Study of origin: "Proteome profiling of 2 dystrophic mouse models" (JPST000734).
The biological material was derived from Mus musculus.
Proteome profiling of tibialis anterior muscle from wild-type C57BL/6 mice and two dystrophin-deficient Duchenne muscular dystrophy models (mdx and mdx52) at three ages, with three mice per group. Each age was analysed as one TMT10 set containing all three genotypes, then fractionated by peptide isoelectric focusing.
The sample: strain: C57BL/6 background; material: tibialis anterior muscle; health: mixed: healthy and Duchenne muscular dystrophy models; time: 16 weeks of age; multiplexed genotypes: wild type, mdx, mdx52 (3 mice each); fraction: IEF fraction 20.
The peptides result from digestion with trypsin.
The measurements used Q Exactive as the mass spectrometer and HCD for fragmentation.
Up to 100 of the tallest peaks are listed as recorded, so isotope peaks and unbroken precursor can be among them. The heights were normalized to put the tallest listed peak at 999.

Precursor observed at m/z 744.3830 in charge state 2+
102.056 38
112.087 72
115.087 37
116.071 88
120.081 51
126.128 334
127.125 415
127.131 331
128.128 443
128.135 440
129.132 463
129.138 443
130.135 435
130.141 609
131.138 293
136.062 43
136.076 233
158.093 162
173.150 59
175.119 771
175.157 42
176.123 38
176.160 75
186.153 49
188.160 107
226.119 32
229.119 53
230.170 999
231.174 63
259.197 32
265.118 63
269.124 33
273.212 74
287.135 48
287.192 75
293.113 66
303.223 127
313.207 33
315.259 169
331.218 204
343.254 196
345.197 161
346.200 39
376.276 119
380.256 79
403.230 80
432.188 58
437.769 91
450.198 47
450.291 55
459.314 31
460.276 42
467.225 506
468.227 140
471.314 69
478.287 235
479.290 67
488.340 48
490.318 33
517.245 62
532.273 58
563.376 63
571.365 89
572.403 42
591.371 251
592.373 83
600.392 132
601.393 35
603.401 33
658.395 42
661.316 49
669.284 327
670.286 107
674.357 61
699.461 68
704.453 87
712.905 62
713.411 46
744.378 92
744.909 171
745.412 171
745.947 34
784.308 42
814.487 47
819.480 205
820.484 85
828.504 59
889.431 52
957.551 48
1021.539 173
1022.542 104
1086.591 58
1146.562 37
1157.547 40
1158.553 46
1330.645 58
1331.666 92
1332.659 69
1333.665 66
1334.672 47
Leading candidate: [+229.1629]-TFLLDSDYER
Conf.: 99%
Formula: C64[13C]4H103N14[15N]O22
Theoretical neutral mass: 1486.7507 Da
Share of listed intensity explained: 73%
Cleavages seen: 7 of 9
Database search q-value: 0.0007
Observed mass: 1486.751 Da
Stretches of unproven order: S6-D7, Y8-E9
Labelled peaks: immonium E = 102.06, immonium R-NH3 = 112.09, immonium F = 120.08, reporter ion = 126.13, reporter ion = 127.13, reporter ion = 127.13, reporter ion = 128.13, reporter ion = 128.14, reporter ion = 129.13, reporter ion = 129.14, reporter ion = 130.14, reporter ion = 130.14, reporter ion = 131.14, immonium Y = 136.08, y(1)-NH3 = 158.09, y(1) = 175.12, y(1) isotope = 176.12, int. LD = 229.12, whole tag = 230.17, whole tag isotope = 231.17, int. YE-CO = 265.12, y(2)-NH3 = 287.14, int. YE = 293.11, a(1) = 303.22, b(1) = 331.22, y(3)-NH3 = 450.20, a(2) = 450.29, b(2)-H2O = 460.28, y(3) = 467.23, y(3) isotope = 468.23, b(2) = 478.29, b(2) isotope = 479.29, a(3) = 563.38, b(3) = 591.37, b(3) isotope = 592.37, y(5) = 669.28, y(5) isotope = 670.29, b(4) = 704.45, p 2+ = 744.38, y(6) = 784.31, b(5) = 819.48, b(5) isotope = 820.48, b(7) = 1021.54, b(7) isotope = 1022.54, y(9) = 1157.55, y(9) isotope = 1158.55